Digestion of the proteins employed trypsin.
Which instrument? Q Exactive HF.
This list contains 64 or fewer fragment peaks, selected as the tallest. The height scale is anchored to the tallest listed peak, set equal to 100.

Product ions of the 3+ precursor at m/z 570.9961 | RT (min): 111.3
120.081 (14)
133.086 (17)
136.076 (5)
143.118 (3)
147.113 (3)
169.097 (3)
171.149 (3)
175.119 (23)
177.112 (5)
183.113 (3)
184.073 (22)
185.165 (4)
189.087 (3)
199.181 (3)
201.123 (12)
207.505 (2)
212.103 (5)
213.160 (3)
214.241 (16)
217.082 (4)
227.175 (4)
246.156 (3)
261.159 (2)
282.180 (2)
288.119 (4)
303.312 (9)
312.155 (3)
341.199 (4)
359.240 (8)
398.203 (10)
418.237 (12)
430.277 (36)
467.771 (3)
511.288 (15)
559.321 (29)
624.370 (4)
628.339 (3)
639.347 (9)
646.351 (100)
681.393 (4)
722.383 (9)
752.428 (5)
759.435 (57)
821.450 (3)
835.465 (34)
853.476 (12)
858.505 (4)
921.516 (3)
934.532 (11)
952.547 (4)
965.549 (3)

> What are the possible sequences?
1. IPATQLGATVISEALAR [secure]

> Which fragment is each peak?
{"169.097": "internal PA", "175.119": "y1", "183.113": "internal TV-H2O", "185.165": "internal VI-CO", "189.087": "internal SE-CO", "201.123": "internal TV", "213.160": "internal VI", "217.082": "internal SE", "246.156": "y2", "282.180": "b3", "288.119": "internal SEA", "359.240": "y3", "398.203": "internal PATQ", "430.277": "y4", "511.288": "b5", "559.321": "y5", "624.370": "b6", "628.339": "y6-H2O", "646.351": "y6", "681.393": "b7", "752.428": "b8", "759.435": "y7", "835.465": "b9-H2O", "853.476": "b9", "858.505": "y8", "934.532": "b10-H2O", "952.547": "b10"}

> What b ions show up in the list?
b3, b5, b6, b7, b8, b9 and b10.